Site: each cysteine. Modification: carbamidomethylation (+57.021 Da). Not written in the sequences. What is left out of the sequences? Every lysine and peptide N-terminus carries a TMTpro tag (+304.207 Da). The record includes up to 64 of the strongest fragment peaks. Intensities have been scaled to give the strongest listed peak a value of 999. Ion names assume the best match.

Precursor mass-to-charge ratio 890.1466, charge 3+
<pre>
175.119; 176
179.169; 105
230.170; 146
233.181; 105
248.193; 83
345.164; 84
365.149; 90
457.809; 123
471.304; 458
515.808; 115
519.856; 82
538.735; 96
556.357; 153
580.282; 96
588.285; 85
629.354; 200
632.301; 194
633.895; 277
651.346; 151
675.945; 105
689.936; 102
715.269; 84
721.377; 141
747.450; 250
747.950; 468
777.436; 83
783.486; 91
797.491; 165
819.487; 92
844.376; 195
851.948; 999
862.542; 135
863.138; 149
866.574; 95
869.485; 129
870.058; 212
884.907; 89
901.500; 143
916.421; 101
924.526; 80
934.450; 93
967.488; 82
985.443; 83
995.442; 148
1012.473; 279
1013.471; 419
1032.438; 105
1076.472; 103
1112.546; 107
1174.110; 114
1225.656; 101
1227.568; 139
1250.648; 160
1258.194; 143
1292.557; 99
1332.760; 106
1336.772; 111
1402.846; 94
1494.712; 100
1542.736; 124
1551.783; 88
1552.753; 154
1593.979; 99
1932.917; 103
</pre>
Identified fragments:
mz,ion
175.119,y1
471.304,b3 2+
538.735,y10 2+
556.357,b5 2+
632.301,y6-CH4SO
689.936,b8 2+
747.450,b9 2+
844.376,y8-CH4SO
1076.472,y10
Peptide: KGFIGPGIDVPAPDM[Oxidation]STGER (90%)
PTMs: oxidation on M15 | Formula: C105[13C]14H192N26[15N]4O36S | Theoretical neutral mass: 2667.4187 Da | Matched intensity: 17% | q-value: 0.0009 | Protein: Glutamate dehydrogenase 1, mitochondrial (GLUD1, P00367) | Stretches of unproven order: K1-F3, I4-G5, P6-I8, P11-E19

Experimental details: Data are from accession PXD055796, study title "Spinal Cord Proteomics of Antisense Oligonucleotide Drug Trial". The sample derives from Homo sapiens. Recorded for this sample: run type: fraction series; material: spinal cord tissue; extract: high-pH reversed-phase peptide fraction; fraction: 05. Protease for the digest: trypsin. Which instrument and fragmentation? Orbitrap Astral and HCD.